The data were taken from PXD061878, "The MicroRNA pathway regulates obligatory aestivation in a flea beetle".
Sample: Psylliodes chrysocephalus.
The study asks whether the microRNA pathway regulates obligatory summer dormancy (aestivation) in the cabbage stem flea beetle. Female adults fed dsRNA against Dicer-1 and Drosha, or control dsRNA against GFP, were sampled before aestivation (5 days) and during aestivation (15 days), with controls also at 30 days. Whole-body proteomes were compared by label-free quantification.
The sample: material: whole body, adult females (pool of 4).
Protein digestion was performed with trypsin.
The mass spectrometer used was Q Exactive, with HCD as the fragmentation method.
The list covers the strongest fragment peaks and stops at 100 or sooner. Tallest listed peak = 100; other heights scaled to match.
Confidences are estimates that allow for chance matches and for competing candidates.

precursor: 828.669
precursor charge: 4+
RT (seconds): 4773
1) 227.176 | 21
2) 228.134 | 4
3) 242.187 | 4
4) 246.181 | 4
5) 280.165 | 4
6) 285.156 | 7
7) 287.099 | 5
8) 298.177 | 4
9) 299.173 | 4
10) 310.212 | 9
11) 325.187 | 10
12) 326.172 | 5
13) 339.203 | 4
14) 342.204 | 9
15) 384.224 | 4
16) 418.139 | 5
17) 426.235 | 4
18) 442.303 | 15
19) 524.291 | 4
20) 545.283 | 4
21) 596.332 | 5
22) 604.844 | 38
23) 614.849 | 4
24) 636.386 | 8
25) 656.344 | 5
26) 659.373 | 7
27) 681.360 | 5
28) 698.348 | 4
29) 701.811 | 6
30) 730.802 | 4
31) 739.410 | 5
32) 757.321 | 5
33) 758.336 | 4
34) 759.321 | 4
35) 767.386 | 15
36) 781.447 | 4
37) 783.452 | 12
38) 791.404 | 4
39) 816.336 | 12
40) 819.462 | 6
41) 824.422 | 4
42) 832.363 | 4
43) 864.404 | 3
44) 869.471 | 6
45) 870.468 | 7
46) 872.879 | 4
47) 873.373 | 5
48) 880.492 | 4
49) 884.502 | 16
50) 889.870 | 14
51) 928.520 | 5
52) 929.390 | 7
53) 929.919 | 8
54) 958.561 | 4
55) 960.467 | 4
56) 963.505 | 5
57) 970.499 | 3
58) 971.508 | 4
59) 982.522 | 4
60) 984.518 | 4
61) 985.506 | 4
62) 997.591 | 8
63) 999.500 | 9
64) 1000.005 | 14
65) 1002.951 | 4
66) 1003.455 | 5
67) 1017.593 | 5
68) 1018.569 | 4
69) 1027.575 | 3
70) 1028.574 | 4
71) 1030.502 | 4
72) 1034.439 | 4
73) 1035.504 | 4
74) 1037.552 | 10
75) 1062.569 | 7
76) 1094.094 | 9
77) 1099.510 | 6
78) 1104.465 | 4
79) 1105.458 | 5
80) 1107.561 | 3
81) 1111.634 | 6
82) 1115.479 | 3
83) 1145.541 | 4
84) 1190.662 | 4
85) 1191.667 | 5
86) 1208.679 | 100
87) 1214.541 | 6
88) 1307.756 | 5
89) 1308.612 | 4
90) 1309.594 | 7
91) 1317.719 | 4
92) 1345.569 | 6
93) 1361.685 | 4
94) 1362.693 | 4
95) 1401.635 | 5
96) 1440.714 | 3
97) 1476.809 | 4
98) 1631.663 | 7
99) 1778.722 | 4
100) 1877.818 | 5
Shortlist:
  LLDN(deam)GADYLHLDVMDGNFVPNLTFGHPVVK - 65%
  LLDNGADYLHLDVMDGNFVPNLTFGHPVVK via the M+1 peak - 5%
The 1 Da shift has two readings: isotope or deamidation.
Fragment annotation for the leading candidate:
| m/z | ion |
|---|---|
| 227.176 | b2 |
| 246.181 | y2 |
| 287.099 | internal DGN |
| 325.187 | internal PNL |
| 342.204 | b3 |
| 418.139 | internal MDGN |
| 426.235 | internal PNLT |
| 442.303 | y4 |
| 596.332 | y11-NH3(2+) |
| 604.844 | y11(2+) |
| 636.386 | y6 |
| 783.452 | y7 |
| 824.422 | precursor-NH3(4+) |
| 884.502 | y8 |
| 997.591 | y9 |
| 1002.951 | b18(2+) |
| 1003.455 | b18(2+) 13C |
| 1111.634 | y10 |
| 1190.662 | y11-H2O |
| 1191.667 | y11-NH3 |
| 1208.679 | y11 |
| 1307.756 | y12 |
| 1440.714 | b13 |